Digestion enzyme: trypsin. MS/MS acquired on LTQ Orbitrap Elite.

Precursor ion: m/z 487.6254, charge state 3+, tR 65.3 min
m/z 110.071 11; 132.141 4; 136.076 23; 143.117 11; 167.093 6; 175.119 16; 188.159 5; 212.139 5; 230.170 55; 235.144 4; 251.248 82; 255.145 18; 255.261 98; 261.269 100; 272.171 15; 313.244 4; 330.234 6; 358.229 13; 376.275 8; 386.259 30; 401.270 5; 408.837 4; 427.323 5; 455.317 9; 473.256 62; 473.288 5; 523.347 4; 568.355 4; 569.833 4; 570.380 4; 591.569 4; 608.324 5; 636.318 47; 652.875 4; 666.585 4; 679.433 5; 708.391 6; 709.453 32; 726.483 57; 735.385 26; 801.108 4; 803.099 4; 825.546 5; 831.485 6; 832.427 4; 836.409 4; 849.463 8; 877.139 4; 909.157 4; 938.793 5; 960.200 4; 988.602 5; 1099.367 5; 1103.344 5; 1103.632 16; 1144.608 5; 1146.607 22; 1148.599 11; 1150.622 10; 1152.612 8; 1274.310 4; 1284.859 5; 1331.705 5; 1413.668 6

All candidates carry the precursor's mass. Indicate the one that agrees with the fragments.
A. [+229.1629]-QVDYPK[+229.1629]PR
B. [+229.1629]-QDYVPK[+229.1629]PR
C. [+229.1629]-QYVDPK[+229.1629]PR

Answer B: [+229.1629]-QDYVPK[+229.1629]PR. Matching the b and y ions to the spectrum gives 7 for A, 11 for B and 7 for C.

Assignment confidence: 99%
Labelled peaks: 136.076 = immonium Y, 175.119 = y(1), 230.170 = whole tag, 255.145 = y(2)-NH3, 272.171 = y(2), 330.234 = a(1), 358.229 = b(1), 473.256 = b(2), 608.324 = a(3), 636.318 = b(3), 709.453 = y(4)-NH3, 726.483 = y(4), 735.385 = b(4), 825.546 = y(5), 832.427 = b(5), 988.602 = y(6), 1103.632 = y(7)